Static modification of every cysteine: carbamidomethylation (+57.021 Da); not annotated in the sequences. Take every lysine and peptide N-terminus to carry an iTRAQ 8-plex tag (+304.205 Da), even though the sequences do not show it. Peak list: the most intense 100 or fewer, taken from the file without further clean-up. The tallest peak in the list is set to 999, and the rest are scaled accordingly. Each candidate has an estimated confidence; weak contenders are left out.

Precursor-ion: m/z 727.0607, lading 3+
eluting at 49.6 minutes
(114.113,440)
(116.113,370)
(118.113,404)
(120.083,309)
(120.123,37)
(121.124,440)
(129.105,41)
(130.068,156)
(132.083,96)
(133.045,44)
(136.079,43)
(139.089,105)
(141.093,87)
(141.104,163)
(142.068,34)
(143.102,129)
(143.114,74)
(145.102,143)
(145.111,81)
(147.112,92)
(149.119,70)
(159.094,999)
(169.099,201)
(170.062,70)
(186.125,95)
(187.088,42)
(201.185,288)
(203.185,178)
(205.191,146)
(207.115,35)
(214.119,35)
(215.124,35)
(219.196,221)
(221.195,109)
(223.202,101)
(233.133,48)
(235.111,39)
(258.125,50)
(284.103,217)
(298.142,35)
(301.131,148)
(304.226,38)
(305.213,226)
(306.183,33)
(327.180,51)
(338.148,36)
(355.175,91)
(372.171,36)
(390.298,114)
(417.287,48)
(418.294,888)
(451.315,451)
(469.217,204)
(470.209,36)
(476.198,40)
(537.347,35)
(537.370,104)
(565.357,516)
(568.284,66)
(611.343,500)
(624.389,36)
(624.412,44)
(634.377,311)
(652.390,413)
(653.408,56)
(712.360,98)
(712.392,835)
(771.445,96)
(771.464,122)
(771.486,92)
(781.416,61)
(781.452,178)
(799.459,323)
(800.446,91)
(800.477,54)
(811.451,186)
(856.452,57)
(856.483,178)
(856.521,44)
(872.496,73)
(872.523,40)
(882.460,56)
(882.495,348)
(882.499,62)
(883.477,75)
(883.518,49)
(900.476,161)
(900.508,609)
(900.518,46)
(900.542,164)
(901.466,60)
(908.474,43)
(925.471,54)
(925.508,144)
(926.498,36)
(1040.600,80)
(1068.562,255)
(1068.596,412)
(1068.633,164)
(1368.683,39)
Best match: LFSFTPAWNVTCK
Confidence in the match: 99%
Modifications: only the fixed ones | Calculated mass: 2178.1757 Da | Share of listed intensity explained: 53% | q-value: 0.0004 | Protein: PYD and CARD domain containing (PYCARD, A0ABI7YZT8) | Position in protein: 162-174 | Taxon: Felis catus | Order taken from the database: P6-A7
Explained peaks: y1 (451.315) | y2 (611.343) | y3 (712.392) | y4 (811.451) | y5 (925.508) | b1 (418.294) | b2 (565.357) | b3 (652.390) | b4 (799.459) | b5 (900.518) | b7 (1068.596) | y5-NH3 (908.474) | b3-H2O (634.377) | b4-H2O (781.452) | b5-H2O (882.499) | a1 (390.298) | a2 (537.370) | a3 (624.389) | a4 (771.464) | a7 (1040.600) | int NV (214.119) | int PAW (355.175) | int PAWN (469.217) | int PAWNV (568.284) | imm. W (159.094) | tag ion (305.213) | tag reporter (114.113) | tag reporter (116.113) | tag reporter (118.113) | tag reporter (120.123)

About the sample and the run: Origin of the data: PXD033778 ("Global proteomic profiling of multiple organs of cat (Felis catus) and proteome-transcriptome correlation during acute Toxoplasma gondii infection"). Material from Felis catus was analysed. Sample details: time: 7 days post-infection. The proteins underwent trypsin digestion. Mass spectrometer: TripleTOF 5600.